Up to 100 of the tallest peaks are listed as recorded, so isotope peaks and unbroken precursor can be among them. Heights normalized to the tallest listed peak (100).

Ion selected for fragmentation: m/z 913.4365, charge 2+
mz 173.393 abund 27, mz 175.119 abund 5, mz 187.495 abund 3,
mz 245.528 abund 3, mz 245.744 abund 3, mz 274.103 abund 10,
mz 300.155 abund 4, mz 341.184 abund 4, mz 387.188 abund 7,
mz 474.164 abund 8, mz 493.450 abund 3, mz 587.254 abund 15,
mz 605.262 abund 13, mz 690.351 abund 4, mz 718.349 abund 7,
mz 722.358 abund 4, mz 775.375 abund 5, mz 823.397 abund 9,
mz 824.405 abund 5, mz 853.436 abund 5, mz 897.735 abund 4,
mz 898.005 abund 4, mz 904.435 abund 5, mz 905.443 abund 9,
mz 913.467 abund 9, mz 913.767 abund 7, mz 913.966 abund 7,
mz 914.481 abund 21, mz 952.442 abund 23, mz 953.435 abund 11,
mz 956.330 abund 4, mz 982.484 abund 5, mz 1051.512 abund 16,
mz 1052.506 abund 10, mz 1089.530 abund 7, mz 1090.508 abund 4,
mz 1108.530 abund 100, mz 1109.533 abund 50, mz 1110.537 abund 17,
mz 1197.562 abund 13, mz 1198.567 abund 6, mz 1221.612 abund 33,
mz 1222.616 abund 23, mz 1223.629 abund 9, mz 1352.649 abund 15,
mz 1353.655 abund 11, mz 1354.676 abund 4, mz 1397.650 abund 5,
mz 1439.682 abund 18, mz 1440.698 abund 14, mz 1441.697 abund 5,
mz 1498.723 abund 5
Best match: SGELSMIGVETEEAFAR (prob. 0.99)
Modified residues: none
Elemental formula: C77H124N20O29S
Monoisotopic mass: 1824.8564 Da
Precursor mass error: +1.1 ppm
Share of listed intensity explained: 68%
Bond coverage: 10 of 16
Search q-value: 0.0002
Protein: Glucitol operon repressor (srlR, A0A0D8FQ15)
Protein positions: 148-164
Organism: Ferrimicrobium acidiphilum
Order not fixed by the main ion series: S1-E3, E12-A16
Fragment assignments: y1 175.119; y6 722.358; y7 823.397; y8 952.442; y9 1051.512; y10 1108.530; y11 1221.612; y12 1352.649; y13 1439.682; b3 274.103; b4 387.188; b6 605.262; b7 718.349; b8 775.375; y10-H2O 1090.508; b6-H2O 587.254; a7 690.351; parent-H2O++ 904.435; GEL internal 300.155; y7 M+1 824.405; y9 M+1 1052.506; y10 M+1 1109.533; y10 M+2 1110.537; y11 M+1 1222.616; y11 M+2 1223.629; y12 M+1 1353.655

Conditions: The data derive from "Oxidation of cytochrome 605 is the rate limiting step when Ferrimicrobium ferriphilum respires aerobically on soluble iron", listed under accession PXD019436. Sample origin: Ferrimicrobium acidiphilum DSM 19497. Sample conditions: run type: fraction series; strain: DSM 19497; material: cells; fraction: basic reverse phase fraction 07. The proteins were cleaved with trypsin. Mass spectrometer Orbitrap Fusion, fragmentation HCD.